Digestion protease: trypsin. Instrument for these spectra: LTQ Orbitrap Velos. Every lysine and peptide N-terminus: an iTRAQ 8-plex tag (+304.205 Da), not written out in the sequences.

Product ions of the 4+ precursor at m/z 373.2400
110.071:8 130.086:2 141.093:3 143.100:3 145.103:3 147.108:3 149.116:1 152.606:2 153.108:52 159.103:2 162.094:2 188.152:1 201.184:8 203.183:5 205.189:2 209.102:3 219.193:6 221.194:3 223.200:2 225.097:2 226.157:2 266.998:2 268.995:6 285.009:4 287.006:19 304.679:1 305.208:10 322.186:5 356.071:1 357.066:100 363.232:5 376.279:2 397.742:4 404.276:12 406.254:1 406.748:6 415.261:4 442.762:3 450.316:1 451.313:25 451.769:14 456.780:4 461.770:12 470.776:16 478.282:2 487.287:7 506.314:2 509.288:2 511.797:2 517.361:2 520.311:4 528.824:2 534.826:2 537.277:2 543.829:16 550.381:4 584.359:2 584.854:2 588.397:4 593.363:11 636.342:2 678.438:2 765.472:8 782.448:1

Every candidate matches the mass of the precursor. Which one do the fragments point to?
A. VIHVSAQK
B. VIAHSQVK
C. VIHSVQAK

B, i.e. VIAHSQVK. Series b and y, matched ions: 6 for A, 14 for B and 6 for C.

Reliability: 90%
Ion assignments: y_1 = 451.313, y_2 = 550.381, y_3 = 678.438, y_4 = 765.472, y_5 2+ = 451.769, y_6 2+ = 487.287, y_7 2+ = 543.829, b_1 = 404.276, b_2 = 517.361, b_3 = 588.397, b_4 2+ = 363.232, b_5 2+ = 406.748, b_6 2+ = 470.776, b_7 2+ = 520.311, y_5-H2O 2+ = 442.762, y_6-H2O 2+ = 478.282, y_7-H2O 2+ = 534.826, b_5-H2O 2+ = 397.742, b_6-H2O 2+ = 461.770, b_7-NH3 2+ = 511.797, a_1 = 376.279, int. IAH = 322.186, immonium H = 110.071, whole tag = 305.208